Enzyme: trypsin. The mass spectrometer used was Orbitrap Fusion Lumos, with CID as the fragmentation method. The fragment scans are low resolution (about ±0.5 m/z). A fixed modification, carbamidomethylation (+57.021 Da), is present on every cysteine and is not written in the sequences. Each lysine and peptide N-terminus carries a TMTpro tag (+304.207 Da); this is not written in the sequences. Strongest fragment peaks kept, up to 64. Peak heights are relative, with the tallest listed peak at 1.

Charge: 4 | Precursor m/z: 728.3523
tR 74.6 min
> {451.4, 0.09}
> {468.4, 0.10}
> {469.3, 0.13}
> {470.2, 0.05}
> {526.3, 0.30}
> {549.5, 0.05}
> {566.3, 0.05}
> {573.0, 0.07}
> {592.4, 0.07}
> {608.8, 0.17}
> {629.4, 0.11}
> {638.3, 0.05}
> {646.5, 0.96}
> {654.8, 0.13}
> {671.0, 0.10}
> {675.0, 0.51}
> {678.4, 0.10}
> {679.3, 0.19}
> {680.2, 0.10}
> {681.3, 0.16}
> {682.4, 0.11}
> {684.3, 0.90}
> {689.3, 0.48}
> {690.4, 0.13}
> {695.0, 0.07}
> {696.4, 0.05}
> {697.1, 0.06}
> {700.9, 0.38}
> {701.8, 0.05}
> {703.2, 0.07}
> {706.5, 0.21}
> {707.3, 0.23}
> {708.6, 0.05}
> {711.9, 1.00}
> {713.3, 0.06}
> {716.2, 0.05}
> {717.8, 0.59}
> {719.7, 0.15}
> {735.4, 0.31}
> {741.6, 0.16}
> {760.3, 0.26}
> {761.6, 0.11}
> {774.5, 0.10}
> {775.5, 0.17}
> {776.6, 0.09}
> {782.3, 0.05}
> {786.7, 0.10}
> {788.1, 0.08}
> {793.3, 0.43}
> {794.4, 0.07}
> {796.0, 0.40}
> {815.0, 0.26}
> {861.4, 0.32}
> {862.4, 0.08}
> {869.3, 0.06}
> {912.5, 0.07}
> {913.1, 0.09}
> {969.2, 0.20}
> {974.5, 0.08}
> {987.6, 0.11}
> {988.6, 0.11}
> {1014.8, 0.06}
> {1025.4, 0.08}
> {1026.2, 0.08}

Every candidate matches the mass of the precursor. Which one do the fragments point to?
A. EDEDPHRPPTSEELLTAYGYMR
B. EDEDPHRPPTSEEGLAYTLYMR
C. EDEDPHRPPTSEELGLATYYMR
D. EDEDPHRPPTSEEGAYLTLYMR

A. The number of matched b and y ions is 23 for A, 13 for B, 17 for C and 14 for D.

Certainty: confident
What each peak is: [(646.5, "b14+++"), (684.3, "b15+++"), (717.8, "b16+++"), (689.3, "y5"), (793.3, "b4"), (796.0, "b18+++"), (861.4, "y7"), (526.3, "y4"), (760.3, "y6"), (969.2, "b14++"), (608.8, "y10++ or b13+++"), (690.4, "y5 iso1"), (469.3, "y3"), (774.5, "b11-H2O++"), (678.4, "b3"), (862.4, "y7 iso1"), (974.5, "y8"), (912.5, "b13++"), (794.4, "b4 iso1"), (592.4, "b7++"), (470.2, "y3 iso1")]